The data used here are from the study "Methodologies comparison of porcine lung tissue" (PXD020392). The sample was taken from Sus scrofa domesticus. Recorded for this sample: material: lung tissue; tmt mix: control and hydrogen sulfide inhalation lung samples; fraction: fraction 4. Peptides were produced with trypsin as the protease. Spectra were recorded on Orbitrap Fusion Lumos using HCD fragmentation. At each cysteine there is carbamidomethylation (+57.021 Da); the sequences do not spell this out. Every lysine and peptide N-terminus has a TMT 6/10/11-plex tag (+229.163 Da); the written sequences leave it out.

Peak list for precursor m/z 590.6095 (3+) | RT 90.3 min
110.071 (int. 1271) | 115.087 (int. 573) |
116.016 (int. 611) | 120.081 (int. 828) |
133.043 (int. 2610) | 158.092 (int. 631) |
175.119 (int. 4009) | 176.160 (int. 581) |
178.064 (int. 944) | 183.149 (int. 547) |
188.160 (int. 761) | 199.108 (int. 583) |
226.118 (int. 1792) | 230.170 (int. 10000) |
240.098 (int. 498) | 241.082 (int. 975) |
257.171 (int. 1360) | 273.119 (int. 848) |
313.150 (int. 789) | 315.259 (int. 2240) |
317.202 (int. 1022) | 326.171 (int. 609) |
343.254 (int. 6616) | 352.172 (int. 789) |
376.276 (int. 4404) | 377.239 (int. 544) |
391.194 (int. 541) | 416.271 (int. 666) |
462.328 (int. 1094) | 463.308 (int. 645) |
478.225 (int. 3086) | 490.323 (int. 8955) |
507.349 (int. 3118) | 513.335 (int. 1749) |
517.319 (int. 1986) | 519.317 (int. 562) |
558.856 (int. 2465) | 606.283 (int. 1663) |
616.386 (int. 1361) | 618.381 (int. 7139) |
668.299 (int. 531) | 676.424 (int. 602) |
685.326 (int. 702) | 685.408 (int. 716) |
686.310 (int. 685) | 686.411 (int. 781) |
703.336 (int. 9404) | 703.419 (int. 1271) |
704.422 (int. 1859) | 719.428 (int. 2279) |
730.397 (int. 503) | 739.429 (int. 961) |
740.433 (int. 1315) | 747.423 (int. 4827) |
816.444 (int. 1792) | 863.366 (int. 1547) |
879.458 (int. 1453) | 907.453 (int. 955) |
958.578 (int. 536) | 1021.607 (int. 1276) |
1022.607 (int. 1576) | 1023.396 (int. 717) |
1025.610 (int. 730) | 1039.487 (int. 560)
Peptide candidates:
- LFQECCPQSTDR [0.99]
Chemical formula: C70[13C]4H117N20[15N]O25S2
Theoretical neutral mass: 1768.8075 Da
Precursor error: -0.5 ppm
Share of listed intensity explained: 64%
Cleavages seen: 10 of 11
Observed mass: 1768.807 Da
Order taken from the database: T10-D11
Annotation: {"230.17": "intact tag", "703.34": "y6", "490.32": "b2", "618.38": "b3", "343.25": "b1", "747.42": "b4", "175.12": "y1", "478.23": "y4", "133.04": "C(cam) immonium", "719.43": "a4", "315.26": "a1", "226.12": "internal-PQ", "606.28": "y5", "863.37": "y7", "879.46": "a5", "462.33": "a2", "907.45": "b5", "273.12": "y2-NH3", "120.08": "F immonium", "313.15": "internal-PQS", "352.17": "y6++", "1023.40": "y8", "685.33": "y6-H2O", "686.31": "y6-NH3", "158.09": "y1-NH3", "391.19": "y3", "730.40": "b4-NH3"}
Likely interfering peptide: SVTVSPLDPEHK [z=3] - y1 376.28, b2 416.27, y2 513.34, b3 517.32, b4 616.39, b5 703.42, y4 739.43